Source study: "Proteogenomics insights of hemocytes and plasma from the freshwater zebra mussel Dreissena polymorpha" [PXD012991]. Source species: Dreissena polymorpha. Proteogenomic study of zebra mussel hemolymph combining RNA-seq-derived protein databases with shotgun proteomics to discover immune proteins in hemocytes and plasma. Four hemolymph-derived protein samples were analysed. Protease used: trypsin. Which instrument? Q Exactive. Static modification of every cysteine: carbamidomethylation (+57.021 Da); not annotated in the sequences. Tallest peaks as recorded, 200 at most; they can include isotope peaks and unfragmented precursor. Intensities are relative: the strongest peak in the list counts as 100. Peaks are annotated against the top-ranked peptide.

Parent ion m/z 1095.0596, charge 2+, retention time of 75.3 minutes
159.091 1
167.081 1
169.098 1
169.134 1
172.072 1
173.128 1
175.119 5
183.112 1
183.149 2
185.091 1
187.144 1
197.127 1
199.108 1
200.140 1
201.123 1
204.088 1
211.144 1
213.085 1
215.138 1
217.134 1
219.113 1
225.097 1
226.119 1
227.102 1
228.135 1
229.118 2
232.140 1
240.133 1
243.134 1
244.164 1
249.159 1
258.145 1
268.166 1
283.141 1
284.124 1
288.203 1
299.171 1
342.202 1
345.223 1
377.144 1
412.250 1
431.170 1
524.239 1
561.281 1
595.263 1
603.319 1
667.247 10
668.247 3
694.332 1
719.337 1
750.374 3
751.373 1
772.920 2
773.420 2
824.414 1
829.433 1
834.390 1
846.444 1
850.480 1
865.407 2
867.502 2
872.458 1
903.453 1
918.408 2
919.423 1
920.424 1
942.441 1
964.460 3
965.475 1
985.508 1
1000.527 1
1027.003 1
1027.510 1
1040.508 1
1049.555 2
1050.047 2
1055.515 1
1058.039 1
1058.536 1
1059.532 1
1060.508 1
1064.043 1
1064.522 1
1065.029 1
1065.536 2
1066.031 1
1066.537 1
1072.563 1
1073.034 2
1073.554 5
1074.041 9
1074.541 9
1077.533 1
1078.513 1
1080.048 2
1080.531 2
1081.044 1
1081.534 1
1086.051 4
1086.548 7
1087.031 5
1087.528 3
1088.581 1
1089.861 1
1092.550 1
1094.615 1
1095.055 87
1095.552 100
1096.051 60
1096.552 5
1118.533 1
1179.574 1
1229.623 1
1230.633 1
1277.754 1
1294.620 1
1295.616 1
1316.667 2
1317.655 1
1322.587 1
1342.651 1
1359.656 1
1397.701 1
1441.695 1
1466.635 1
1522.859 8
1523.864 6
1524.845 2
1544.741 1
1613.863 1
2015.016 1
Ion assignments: 172.072 = b_2 | 175.119 = y_1 | 226.119 = internal GPA | 232.140 = y_2 | 345.223 = y_3 | 431.170 = b_4 | 667.247 = b_6 | 668.247 = b_6 13C | 850.480 = y_9-NH3 | 867.502 = y_9 | 1086.051 = precursor-H2O(2+) | 1086.548 = precursor-NH3(2+) | 1095.055 = precursor(2+) | 1095.552 = precursor(2+) 13C | 1096.051 = precursor(2+) 13C2 | 1096.552 = precursor(2+) 13C3 | 1277.754 = y_13 | 1522.859 = y_16 | 1523.864 = y_16 13C
Plausible peptides:
1. GNVCVDTGSPISIPVGPATLGR with a sodium ion in place of a proton (+21.982 Da) (unlocalised): 30%
Precursor neutral mass: 2188.105 Da